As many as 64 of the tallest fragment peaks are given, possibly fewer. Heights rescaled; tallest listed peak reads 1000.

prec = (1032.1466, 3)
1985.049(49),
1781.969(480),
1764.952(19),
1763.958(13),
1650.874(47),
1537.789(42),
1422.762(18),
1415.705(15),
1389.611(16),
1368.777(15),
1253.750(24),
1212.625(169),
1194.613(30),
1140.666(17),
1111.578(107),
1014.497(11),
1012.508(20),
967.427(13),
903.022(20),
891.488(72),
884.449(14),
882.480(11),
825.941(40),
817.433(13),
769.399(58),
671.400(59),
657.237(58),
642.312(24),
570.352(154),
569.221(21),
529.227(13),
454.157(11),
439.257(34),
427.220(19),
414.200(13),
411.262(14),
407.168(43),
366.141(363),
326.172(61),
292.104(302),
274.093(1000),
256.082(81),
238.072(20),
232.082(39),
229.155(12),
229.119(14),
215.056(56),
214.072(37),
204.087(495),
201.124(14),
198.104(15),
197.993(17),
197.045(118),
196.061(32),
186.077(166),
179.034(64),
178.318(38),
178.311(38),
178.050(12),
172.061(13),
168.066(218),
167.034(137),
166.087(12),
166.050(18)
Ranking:
  AGGEVDLKNQVT(O-HexNAc2Hex2NeuAc2)PLDIL [0.90]
Formula: C128H212N24O63
Organism: Homo sapiens
Order not shown by the fragments: A1-V5, K8-N9, P13-L14
Fragment ions:
y5: 570.35
y6: 671.40
y10: 1140.67
y11: 1253.75
y12: 1368.78
b5: 414.20
b6: 529.23
b7: 642.31
b9: 884.45
b10: 1012.51
b11: 1111.58
b12: 1212.63
b14: 1422.76
b15: 1537.79
b15++: 769.40
b16: 1650.87
b16++: 825.94
b12-H2O: 1194.61
b16-NH3++: 817.43
oxonium HexNAc-2H2O: 168.07
oxonium HexNAc-H2O: 186.08
oxonium HexNAc: 204.09
oxonium NeuAc-H2O: 274.09
oxonium NeuAc: 292.10
oxonium HexHexNAc: 366.14
oxonium HexHexNAcNeuAc: 657.24
Y0++: 891.49
Y0: 1781.97
Y1: 1985.05
VT internal: 201.12
EV internal: 229.12
PLD internal: 326.17
VTPL internal: 411.26
TPLD internal: 427.22
PLDI internal: 439.26

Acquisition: This one is from Homo sapiens. Conditions of this sample: method: Orbitrap Fusion Lumos, chymotrypsin digest, EThcD. The enzyme used for digestion was chymotrypsin. Fragmentation method: HCD.